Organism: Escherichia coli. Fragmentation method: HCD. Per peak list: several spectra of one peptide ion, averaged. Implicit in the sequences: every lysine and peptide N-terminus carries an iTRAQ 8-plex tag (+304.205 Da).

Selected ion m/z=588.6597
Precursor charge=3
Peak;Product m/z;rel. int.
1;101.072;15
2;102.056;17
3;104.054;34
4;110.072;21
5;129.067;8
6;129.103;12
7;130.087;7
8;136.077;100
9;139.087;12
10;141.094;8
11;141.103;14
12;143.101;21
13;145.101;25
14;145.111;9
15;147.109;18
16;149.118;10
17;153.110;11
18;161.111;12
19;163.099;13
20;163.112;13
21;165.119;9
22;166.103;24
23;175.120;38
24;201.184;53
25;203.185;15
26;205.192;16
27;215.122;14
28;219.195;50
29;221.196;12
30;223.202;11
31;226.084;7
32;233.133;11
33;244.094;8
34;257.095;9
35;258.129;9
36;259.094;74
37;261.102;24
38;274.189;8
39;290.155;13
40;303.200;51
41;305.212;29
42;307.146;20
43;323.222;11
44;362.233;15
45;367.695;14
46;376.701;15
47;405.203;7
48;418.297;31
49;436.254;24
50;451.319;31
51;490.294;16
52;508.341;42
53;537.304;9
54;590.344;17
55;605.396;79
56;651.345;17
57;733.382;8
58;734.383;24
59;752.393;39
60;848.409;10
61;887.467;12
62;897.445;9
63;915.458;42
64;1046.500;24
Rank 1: MTNTYMLPGK (confidence 0.99)
Formula: C64[13C]14H130N18[15N]2O21S2 | Monoisotopic mass: 1762.9571 Da | Share of listed intensity explained: 41% | Protein: Metalloprotease TldD (tldD, P0AGG8) | Order taken from the database: none
Matched peaks:
m/z 136.077: imm. Y
m/z 605.396: y3+
m/z 303.200: y3++
m/z 508.341: y2+
m/z 915.458: b5+
m/z 752.393: b4+
m/z 104.054: imm. M
m/z 451.319: y1+
m/z 305.212: cleaved tag
m/z 734.383: b4-H2O+
m/z 436.254: b1+
m/z 1046.500: b6+
m/z 651.345: b3+
m/z 887.467: a5+
m/z 897.445: b5-H2O+
m/z 537.304: b2+